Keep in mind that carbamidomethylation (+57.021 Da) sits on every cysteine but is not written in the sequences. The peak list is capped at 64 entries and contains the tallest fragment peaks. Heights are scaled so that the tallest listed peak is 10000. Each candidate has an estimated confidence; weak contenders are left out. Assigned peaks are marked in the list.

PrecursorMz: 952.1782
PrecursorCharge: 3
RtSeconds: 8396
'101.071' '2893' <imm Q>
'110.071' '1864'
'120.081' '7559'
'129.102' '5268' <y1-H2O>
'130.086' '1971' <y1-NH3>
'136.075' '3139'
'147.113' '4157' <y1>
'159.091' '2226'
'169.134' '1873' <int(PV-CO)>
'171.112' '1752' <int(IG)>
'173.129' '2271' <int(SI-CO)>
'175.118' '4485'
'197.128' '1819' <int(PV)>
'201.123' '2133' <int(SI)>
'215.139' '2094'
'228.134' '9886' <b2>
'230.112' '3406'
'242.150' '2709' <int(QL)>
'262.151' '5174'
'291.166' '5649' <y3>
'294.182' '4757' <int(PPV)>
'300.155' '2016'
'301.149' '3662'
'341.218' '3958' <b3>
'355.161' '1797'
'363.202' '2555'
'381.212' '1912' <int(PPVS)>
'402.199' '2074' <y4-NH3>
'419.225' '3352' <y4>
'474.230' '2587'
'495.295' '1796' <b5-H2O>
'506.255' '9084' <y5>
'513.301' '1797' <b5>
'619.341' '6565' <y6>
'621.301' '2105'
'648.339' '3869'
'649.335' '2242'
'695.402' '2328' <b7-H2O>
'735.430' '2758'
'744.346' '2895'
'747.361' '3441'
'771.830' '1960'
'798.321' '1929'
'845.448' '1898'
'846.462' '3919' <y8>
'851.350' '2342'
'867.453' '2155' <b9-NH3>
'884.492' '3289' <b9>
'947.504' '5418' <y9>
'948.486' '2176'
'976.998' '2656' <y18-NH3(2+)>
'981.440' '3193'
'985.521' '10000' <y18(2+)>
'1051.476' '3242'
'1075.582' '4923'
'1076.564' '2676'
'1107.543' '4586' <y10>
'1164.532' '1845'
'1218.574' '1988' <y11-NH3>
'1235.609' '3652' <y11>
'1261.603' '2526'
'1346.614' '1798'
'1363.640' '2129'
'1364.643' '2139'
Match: VQLATSIGNPPVSLLQQCTNILSQGSK picked at isotope +1 0.90
Calculated monoisotopic mass: 2852.5066 Da; Organism: Homo sapiens; Precursor neutral mass: 2853.513 Da (M+1 peak); Order not shown by the fragments: V1-Q2, A4-T5, S6-N9, P10-Q16, N20-I21, G25-S26

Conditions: Taxon: Homo sapiens. Sample conditions: strain: primary erythroid progenitor (CFU-E) cells; material: whole cell lysate; clinical group: healthy donor; treatment: unstimulated, growth factor deprived; method: label-free LC-MS/MS, Q Exactive. Proteins were digested with trypsin. Fragmented by HCD.